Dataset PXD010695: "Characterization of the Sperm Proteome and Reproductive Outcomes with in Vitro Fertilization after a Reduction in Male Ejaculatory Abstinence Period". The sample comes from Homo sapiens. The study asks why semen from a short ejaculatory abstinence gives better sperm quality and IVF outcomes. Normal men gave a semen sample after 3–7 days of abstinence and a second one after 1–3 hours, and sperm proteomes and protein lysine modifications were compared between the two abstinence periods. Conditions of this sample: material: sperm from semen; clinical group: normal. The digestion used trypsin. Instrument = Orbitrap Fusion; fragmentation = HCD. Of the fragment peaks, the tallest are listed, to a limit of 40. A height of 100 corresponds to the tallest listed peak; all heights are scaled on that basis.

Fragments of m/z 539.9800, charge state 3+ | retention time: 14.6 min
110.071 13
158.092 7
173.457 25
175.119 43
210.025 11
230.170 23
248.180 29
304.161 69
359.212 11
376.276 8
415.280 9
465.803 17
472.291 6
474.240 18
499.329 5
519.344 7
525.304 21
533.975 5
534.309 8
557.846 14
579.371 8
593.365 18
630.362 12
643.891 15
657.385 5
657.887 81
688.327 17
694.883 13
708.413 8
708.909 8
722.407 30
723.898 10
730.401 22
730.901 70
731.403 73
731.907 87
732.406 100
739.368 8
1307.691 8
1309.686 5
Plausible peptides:
#1 [+229.1629]-ELK[+229.1629]TPSAEER [99%]
Formula: C64[13C]8H122N16[15N]2O23 | Mass error: +2.6 ppm | Intensity explained: 38% | Backbone bonds with an ion: 7 of 9 | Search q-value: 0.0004 | Protein: DDB1- and CUL4-associated factor 6 (DCAF6, Q58WW2) | Protein's organism: Homo sapiens | Observed mass: 1616.918 Da | Residues whose order the peaks leave open: L2-K3, P5-S6
Explained peaks: 158.092 = y1-NH3, 175.119 = y1, 230.170 = cleaved tag, 304.161 = y2, 359.212 = b1, 415.280 = b3++, 465.803 = b4++, 533.975 = precursor-H2O+++, 534.309 = precursor-H2O+++ isotope, 557.846 = b6++, 593.365 = b7++, 630.362 = y9++, 657.887 = b8++, 688.327 = y6, 722.407 = b9++